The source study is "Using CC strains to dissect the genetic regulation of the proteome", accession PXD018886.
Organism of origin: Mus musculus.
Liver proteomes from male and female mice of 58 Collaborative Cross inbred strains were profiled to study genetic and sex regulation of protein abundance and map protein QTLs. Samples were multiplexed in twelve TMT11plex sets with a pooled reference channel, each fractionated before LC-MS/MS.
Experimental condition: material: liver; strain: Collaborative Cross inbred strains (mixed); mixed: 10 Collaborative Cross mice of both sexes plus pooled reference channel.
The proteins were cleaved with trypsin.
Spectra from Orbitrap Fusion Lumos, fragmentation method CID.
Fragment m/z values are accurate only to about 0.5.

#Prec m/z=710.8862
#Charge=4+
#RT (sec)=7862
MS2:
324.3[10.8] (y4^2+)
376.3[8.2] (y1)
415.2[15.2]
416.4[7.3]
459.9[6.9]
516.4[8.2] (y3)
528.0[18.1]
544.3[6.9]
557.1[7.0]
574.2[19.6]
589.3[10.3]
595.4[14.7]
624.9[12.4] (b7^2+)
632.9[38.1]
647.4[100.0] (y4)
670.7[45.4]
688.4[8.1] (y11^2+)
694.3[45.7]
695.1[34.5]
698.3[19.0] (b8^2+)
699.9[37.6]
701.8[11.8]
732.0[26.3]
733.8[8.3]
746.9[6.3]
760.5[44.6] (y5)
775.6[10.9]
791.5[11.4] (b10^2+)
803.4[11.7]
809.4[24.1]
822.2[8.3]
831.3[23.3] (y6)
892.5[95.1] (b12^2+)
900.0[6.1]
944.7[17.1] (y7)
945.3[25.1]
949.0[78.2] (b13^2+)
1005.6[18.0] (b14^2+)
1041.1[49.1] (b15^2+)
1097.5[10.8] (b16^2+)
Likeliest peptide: (tmt)-K(tmt)ADC(cam)TITM(ox)ADSDLLALMT(-h2o)GK(tmt) (0.75)
Observed mass: 2839.516 Da